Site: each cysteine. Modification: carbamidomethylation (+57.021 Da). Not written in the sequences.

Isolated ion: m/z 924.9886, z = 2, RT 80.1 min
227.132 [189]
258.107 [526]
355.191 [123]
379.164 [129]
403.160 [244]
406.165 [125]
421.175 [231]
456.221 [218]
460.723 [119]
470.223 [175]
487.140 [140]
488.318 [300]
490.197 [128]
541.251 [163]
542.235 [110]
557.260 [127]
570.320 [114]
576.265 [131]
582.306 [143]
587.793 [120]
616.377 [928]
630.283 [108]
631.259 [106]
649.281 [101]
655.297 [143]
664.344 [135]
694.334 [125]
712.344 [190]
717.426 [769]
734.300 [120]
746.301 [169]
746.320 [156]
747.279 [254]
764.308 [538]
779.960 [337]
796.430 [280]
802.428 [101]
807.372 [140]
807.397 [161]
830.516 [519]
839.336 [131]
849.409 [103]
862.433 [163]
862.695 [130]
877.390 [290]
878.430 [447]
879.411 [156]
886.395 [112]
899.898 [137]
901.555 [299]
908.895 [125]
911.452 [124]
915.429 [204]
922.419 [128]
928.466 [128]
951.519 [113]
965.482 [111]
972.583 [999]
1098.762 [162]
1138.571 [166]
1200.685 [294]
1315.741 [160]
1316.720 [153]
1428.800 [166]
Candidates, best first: {"(+42.01)-SQYLDDIAALTGATVIR": "80%"}
Measured neutral mass: 1847.963 Da
Fragment annotation: 972.583 = y10; 616.377 = y6; 717.426 = y7; 764.308 = b6; 258.107 = b2; 830.516 = y8; 488.318 = y4; 901.555 = y9; 1200.685 = y12; 877.390 = b7; 796.430 = y15^2; 747.279 = b6-NH3; 403.160 = b3-H2O; 421.175 = b3; 746.301 = b6-H2O; 1428.800 = y14; 1315.741 = y13; 649.281 = b5

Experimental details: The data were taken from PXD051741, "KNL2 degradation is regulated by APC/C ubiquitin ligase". Organism: Arabidopsis thaliana. Recorded for this sample: extract: IgG bead affinity purification, in-gel tryptic digest. Digestion was done with trypsin. Instrument for these spectra: maXis.